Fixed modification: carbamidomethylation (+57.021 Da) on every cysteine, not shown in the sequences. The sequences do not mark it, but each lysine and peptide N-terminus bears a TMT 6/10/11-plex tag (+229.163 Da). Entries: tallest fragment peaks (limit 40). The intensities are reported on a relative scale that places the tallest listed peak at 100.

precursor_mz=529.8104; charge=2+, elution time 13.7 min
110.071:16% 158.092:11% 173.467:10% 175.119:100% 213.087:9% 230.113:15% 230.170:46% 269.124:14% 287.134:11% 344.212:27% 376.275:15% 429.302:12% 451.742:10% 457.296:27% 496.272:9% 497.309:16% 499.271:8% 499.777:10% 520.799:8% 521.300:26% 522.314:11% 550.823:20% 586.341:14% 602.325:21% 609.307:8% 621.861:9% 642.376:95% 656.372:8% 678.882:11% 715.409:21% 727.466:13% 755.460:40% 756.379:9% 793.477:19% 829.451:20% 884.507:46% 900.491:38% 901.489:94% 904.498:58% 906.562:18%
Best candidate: NIANIER [high]
Monoisotopic mass: 1057.6083 Da; Precursor mass error: -1.9 ppm; Share of listed intensity explained: 51%; Cleavages seen: 5 of 6; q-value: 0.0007; Taxon: Chaetomium thermophilum; Precursor neutral mass: 1057.606 Da; Stretches of unproven order: A3-N4
Identified fragments: y1-17 at 158.092, y1 at 175.119, cleaved tag at 230.170, y2-17 at 287.134, b1 at 344.212, a2 at 429.302, b2 at 457.296, prec-17(2+) at 521.300, y5 at 602.325, b4 at 642.376, y6 at 715.409, a5 at 727.466, b5 at 755.460, b6 at 884.507

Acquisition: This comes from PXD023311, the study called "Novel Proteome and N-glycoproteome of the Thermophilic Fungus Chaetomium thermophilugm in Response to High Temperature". The material is from Thermochaetoides thermophila. Recorded for this sample: strain: CGMCC 3.17990; material: mycelium; medium: CCM medium; time: 3 days growth; temperature: 30, 50 and 55 °C mixed in one TMT set; fraction: 1. Digestion was done with trypsin. Instrument and fragmentation method: Q Exactive Plus, HCD.